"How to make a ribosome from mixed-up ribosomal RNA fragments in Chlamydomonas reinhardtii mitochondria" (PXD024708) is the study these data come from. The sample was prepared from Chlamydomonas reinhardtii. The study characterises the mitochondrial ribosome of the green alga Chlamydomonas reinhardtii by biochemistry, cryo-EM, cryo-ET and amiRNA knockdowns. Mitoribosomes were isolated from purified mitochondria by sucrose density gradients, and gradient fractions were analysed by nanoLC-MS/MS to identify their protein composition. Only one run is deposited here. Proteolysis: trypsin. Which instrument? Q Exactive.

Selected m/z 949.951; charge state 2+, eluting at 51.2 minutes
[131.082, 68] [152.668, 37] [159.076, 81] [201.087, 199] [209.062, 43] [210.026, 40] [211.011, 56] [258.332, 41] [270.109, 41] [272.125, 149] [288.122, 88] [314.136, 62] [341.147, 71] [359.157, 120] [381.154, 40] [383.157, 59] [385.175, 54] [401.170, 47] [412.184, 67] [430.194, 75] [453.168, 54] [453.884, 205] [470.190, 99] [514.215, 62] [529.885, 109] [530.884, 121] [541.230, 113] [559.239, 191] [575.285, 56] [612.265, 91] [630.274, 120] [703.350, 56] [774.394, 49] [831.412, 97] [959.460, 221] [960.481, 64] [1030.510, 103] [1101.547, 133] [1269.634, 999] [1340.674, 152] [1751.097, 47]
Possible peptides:
1) SAEAEAAPAAAGAGAGAGAGSAGR	firm
Modified residues: none
Matched intensity: 73%
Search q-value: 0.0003
Precursor neutral mass: 1897.887 Da
Residues whose order the peaks leave open: S1-A2, E5-A6, P8-A9, G12-A13, G16-A17, G18-R24
Ions assigned:
1269.63  y17+
959.46  y13+
201.09  AE internal
559.24  b6+
1340.67  y18+
272.13  AEA internal
1101.55  y15+
359.16  b4+
630.27  b7+
541.23  b6-H2O+
1030.51  y14+
470.19  b5-H2O+
831.41  y11+
612.27  b7-H2O+
288.12  b3+
159.08  b2+
341.15  b4-H2O+
131.08  a2+
703.35  y9+
575.29  y7+
774.39  y10+
401.17  AEAE internal
270.11  b3-H2O+